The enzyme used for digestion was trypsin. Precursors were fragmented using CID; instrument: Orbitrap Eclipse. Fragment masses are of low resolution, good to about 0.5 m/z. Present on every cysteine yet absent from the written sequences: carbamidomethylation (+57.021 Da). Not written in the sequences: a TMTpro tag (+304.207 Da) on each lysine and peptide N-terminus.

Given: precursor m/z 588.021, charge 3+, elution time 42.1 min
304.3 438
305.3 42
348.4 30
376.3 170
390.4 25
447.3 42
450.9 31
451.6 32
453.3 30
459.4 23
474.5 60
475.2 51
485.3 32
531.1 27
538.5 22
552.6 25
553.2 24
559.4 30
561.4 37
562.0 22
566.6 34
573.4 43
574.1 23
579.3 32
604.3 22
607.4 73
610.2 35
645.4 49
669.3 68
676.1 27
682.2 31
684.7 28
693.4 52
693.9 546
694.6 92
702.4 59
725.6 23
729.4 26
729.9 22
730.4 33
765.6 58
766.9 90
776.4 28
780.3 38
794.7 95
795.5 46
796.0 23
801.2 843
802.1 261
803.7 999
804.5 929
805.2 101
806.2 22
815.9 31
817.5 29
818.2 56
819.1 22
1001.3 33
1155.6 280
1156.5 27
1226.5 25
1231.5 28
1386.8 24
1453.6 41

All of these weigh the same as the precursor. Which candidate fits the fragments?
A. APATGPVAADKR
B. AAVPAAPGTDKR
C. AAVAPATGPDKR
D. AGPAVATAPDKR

The answer is A.

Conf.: 99%
Ions assigned:
mz,ion
693.9,y11^2
304.3,y2^2
1155.6,b10
376.3,b1
794.7,b11^2
607.4,y2
702.4,b5
485.3,b8^2
559.4,y8^2
1156.5,b10 13C
1386.8,y11